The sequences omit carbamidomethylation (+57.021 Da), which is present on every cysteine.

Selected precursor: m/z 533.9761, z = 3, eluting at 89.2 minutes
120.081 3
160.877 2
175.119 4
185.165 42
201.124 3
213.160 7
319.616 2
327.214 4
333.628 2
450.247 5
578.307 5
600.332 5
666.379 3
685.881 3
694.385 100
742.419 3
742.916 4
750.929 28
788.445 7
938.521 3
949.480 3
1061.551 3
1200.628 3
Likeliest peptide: VIGLRICPLQFQR, very high
Mods: only the fixed ones
Monoisotopic mass: 1598.9079 Da
Mass error: -0.9 ppm
Matched intensity: 91%
Bonds covered: 7 of 12
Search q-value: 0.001
From protein: Coatomer subunit alpha (LOC113495443, A0A7E5VNQ1)
Measured neutral mass: 1598.906 Da
Termini: one end was not made by the enzyme
Ion assignments: y1 = 175.119, y3 = 450.247, y4 = 578.307, y6 = 788.445, y8 = 1061.551, y11++ = 694.385, y12++ = 750.929, b2 = 213.160, y9-NH3 = 1200.628, y11-NH3++ = 685.881, y12-NH3++ = 742.419, a2 = 185.165, internal GLR = 327.214, Imm-F = 120.081, y12-NH3++ 13C = 742.916

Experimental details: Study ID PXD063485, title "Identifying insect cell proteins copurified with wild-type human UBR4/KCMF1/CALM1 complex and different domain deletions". Biological source: Trichoplusia ni. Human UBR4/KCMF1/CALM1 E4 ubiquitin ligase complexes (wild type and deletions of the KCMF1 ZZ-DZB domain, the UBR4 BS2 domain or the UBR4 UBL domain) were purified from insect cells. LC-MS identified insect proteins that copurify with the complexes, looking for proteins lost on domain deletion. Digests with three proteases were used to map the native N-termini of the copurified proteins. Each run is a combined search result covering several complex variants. Sample details: strain: High Five cells; material: purified recombinant human UBR4/KCMF1/CALM1 complex with copurified insect proteins; extract: HisTrap affinity and size-exclusion purification. Enzyme: Asp-N. MS instrument: Orbitrap Exploris 480 | fragmentation: HCD.